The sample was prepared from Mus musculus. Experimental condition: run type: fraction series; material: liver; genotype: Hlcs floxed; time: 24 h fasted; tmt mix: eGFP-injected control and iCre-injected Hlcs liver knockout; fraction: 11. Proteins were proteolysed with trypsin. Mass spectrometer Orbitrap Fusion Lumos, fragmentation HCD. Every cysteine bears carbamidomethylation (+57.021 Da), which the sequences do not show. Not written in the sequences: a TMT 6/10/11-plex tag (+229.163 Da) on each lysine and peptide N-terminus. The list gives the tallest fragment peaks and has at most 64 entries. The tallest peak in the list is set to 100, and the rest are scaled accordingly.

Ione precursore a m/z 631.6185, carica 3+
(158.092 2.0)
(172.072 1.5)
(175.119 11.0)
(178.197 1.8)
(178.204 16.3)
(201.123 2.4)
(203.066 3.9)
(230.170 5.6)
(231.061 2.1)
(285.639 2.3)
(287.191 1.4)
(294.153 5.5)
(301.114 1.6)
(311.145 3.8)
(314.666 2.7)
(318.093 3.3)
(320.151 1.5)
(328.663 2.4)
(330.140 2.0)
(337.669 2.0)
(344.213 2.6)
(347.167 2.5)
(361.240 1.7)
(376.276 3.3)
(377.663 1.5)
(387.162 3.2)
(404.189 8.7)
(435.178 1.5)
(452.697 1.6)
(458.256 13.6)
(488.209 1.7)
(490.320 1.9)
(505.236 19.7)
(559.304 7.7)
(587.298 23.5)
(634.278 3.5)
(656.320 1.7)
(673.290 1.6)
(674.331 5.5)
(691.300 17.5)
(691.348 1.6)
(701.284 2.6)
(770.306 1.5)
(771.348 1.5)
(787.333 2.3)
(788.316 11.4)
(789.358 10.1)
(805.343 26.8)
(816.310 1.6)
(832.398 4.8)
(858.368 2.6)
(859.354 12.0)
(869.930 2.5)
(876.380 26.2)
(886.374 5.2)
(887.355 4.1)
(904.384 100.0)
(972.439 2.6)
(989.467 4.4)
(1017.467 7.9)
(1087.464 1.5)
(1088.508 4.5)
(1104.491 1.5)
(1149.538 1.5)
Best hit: GGNESDDLANGETGGDR (0.99)
Chemical formula: C70[13C]4H118N23[15N]O34
Theoretical neutral mass: 1891.8347 Da
Bonds covered: 15 of 16
Source protein: Transport and Golgi organization protein 1 homolog (Mia3, Q8BI84)
Location: 1454-1470
Order not shown by the fragments: G15-D16
Annotation:
(158.092 2.0) (y1-NH3)
(172.072 1.5) (internal GN)
(175.119 11.0) (y1)
(178.197 1.8) (unassigned)
(178.204 16.3) (unassigned)
(201.123 2.4) (unassigned)
(203.066 3.9) (internal SD)
(230.170 5.6) (intact tag)
(231.061 2.1) (internal DD)
(285.639 2.3) (unassigned)
(287.191 1.4) (b1)
(294.153 5.5) (unassigned)
(301.114 1.6) (internal GNE)
(311.145 3.8) (unassigned)
(314.666 2.7) (unassigned)
(318.093 3.3) (internal SDD)
(320.151 1.5) (unassigned)
(328.663 2.4) (unassigned)
(330.140 2.0) (y3-NH3)
(337.669 2.0) (unassigned)
(344.213 2.6) (b2)
(347.167 2.5) (y3)
(361.240 1.7) (unassigned)
(376.276 3.3) (unassigned)
(377.663 1.5) (unassigned)
(387.162 3.2) (y4-NH3)
(404.189 8.7) (y4)
(435.178 1.5) (unassigned)
(452.697 1.6) (unassigned)
(458.256 13.6) (b3)
(488.209 1.7) (y5-NH3)
(490.320 1.9) (unassigned)
(505.236 19.7) (y5)
(559.304 7.7) (a4)
(587.298 23.5) (b4)
(634.278 3.5) (y6)
(656.320 1.7) (b5-H2O)
(673.290 1.6) (y7-H2O)
(674.331 5.5) (b5)
(691.300 17.5) (y7)
(691.348 1.6) (unassigned)
(701.284 2.6) (unassigned)
(770.306 1.5) (unassigned)
(771.348 1.5) (b6-H2O)
(787.333 2.3) (y8-H2O)
(788.316 11.4) (y8-NH3)
(789.358 10.1) (b6)
(805.343 26.8) (y8)
(816.310 1.6) (unassigned)
(832.398 4.8) (unassigned)
(858.368 2.6) (y9-H2O)
(859.354 12.0) (y9-NH3)
(869.930 2.5) (unassigned)
(876.380 26.2) (y9)
(886.374 5.2) (b7-H2O)
(887.355 4.1) (b7-NH3)
(904.384 100.0) (b7)
(972.439 2.6) (y10-NH3)
(989.467 4.4) (y10)
(1017.467 7.9) (b8)
(1087.464 1.5) (y11-NH3)
(1088.508 4.5) (b9)
(1104.491 1.5) (y11)
(1149.538 1.5) (unassigned)